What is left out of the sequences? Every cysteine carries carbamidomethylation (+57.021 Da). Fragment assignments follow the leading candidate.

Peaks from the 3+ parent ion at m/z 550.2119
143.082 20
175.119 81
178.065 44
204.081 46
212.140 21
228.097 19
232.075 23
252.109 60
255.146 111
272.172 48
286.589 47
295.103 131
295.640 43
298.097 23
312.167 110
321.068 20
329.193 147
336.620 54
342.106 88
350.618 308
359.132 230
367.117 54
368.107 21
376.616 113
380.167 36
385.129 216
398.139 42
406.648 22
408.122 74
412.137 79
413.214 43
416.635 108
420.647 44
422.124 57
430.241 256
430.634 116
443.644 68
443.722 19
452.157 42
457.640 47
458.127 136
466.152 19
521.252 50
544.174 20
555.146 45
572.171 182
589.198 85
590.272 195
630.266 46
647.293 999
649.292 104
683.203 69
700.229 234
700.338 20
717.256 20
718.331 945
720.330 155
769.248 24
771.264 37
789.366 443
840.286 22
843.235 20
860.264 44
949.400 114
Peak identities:
175.119 → y1+ +R
272.172 → y2+ +P
329.193 → y3+ +G
430.241 → y4+ +T
590.272 → y5+ +C
295.640 → y5++
647.293 → y6+ +G
718.331 → y7+ +A
789.366 → y8+ +A
949.400 → y9+ +C
321.068 → b2+ +CC
458.127 → b3+ +H
572.171 → b4+ +N
286.589 → b4++
700.229 → b5+ +Q
350.618 → b5++
860.264 → b6+ +C
430.634 → b6++
466.152 → b7++ +A
255.146 → y2-NH3+
312.167 → y3-NH3+
413.214 → y4-NH3+
630.266 → y6-NH3+
555.146 → b4-NH3+
683.203 → b5-NH3+
342.106 → b5-NH3++
843.235 → b6-NH3+
422.124 → b6-NH3++
457.640 → b7-NH3++
544.174 → a4+
143.082 → internal AA
204.081 → internal CA-CO
232.075 → internal CA
252.109 → internal HN
298.097 → internal CH
380.167 → internal HNQ
412.137 → internal CHN
Call: CCHNQCAAGCTGPR (prob. 0.99)
Matched intensity: 74%
Cleavages seen: 12 of 13
Protein's organism: Homo sapiens
Observed mass: 1647.614 Da

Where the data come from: Derived from Homo sapiens. EGFR immunoprecipitation from cell lysates, digestion, LC-MS/MS on a Q Exactive for phosphorylation, ubiquitination and interactor analysis. Ion dissociation was performed by HCD.